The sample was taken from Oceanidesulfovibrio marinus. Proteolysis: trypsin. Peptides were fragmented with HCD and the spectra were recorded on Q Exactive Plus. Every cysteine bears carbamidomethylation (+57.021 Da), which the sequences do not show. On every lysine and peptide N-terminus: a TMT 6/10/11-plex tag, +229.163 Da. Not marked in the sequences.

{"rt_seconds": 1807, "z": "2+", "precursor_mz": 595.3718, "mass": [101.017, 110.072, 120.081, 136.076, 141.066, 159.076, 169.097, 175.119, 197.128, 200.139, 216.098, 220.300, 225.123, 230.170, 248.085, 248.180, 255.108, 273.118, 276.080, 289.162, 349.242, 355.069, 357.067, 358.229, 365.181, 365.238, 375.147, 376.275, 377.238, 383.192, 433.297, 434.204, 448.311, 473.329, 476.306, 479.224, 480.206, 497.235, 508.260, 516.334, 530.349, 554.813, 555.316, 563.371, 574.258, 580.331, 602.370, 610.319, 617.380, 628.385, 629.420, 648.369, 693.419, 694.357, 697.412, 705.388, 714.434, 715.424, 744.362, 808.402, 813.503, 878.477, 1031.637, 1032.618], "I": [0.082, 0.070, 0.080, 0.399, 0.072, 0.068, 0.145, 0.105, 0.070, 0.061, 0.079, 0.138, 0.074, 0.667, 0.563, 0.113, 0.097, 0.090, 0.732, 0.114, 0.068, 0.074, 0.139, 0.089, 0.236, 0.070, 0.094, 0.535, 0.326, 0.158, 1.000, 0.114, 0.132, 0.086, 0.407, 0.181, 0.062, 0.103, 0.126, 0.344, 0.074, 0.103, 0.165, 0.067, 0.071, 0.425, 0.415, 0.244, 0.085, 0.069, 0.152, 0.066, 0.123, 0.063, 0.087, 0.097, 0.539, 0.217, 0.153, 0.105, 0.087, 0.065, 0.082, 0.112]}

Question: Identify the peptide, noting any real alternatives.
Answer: FVPSGPK, near certain

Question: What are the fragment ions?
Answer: [(230.170, "cleaved tag"), (714.434, "y5"), (376.275, "y1"), (476.306, "b2"), (377.238, "b1"), (448.311, "a2"), (813.503, "y6"), (697.412, "y5-NH3"), (473.329, "y2"), (617.380, "y4"), (120.081, "immonium F"), (530.349, "y3"), (349.242, "a1")]